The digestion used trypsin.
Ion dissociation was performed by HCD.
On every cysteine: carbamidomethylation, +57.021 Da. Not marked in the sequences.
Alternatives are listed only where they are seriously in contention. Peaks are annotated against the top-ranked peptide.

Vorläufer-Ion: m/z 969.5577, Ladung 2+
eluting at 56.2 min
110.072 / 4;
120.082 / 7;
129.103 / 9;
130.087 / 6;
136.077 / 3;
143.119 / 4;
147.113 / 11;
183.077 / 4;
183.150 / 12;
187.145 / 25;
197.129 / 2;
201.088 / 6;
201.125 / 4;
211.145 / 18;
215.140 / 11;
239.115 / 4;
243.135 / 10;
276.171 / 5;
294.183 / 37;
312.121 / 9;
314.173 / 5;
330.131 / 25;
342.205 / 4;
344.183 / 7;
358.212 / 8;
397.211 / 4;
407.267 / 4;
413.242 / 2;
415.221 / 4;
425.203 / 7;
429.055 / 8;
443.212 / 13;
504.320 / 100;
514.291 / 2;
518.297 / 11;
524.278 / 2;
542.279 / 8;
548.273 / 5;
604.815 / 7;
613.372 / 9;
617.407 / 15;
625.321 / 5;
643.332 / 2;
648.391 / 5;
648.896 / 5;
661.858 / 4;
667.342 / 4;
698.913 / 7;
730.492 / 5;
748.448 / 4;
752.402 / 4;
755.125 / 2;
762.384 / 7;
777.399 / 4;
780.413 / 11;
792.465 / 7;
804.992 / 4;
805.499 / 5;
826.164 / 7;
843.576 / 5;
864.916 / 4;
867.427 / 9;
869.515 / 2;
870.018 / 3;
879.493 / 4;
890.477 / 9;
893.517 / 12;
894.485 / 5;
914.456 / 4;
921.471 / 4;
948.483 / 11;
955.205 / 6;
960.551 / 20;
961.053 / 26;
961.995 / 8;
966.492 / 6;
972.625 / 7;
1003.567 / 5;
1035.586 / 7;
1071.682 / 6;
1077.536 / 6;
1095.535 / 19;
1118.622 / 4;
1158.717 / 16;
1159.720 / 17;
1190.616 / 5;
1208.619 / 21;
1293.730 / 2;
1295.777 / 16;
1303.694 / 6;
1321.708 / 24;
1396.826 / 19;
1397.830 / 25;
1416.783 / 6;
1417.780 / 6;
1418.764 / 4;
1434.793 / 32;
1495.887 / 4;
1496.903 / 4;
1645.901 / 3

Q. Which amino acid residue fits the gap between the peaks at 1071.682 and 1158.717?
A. A gap of 87.035 fits serine (S), residue mass 87.032.

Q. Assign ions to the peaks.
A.
| m/z | ion |
|---|---|
| 147.113 | y1 |
| 294.183 | y2 |
| 407.267 | y3 |
| 504.320 | y4 |
| 617.407 | y5 |
| 730.492 | y6 |
| 843.576 | y7 |
| 972.625 | y8 |
| 1071.682 | y9 |
| 1158.717 | y10 |
| 1295.777 | y11 |
| 648.391 | y11^2 |
| 1396.826 | y12 |
| 698.913 | y12^2 |
| 1495.887 | y13 |
| 748.448 | y13^2 |
| 804.992 | y14^2 |
| 869.515 | y15^2 |
| 201.088 | b2 |
| 330.131 | b3 |
| 443.212 | b4 |
| 542.279 | b5 |
| 643.332 | b6 |
| 867.427 | b8 |
| 966.492 | b9 |
| 1095.535 | b10 |
| 548.273 | b10^2 |
| 1208.619 | b11 |
| 604.815 | b11^2 |
| 1321.708 | b12 |
| 1434.793 | b13 |
| 129.103 | y1-H2O |
| 130.087 | y1-NH3 |
| 276.171 | y2-H2O |
| 183.077 | b2-H2O |
| 312.121 | b3-H2O |
| 425.203 | b4-H2O |
| 524.278 | b5-H2O |
| 625.321 | b6-H2O |
| 762.384 | b7-H2O |
| 948.483 | b9-H2O |
| 1077.536 | b10-H2O |
| 1190.616 | b11-H2O |
| 1303.694 | b12-H2O |
| 1416.783 | b13-H2O |
| 415.221 | a4 |
| 514.291 | a5 |
| 960.551 | precursor-H2O^2 |
| 961.053 | precursor-NH3^2 |
| 183.150 | int. LP-CO |
| 201.125 | int. VT |
| 211.145 | int. LP |
| 215.140 | int. EL-CO |
| 239.115 | int. TH |
| 243.135 | int. EL |
| 314.173 | int. AEL |
| 342.205 | int. ELV |
| 358.212 | int. PLF |
| 413.242 | int. AELV |
| 110.072 | imm H |
| 120.082 | imm F |
| 648.896 | y11^2 isotope |
| 805.499 | y14^2 isotope |
| 870.018 | y15^2 isotope |
| 1159.720 | y10 isotope |
| 1397.830 | y12 isotope |
| 1417.780 | b13-H2O isotope |
| 1496.903 | y13 isotope |

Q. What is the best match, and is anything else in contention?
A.
#1 EAELVTHSVELLLPLFK (99%)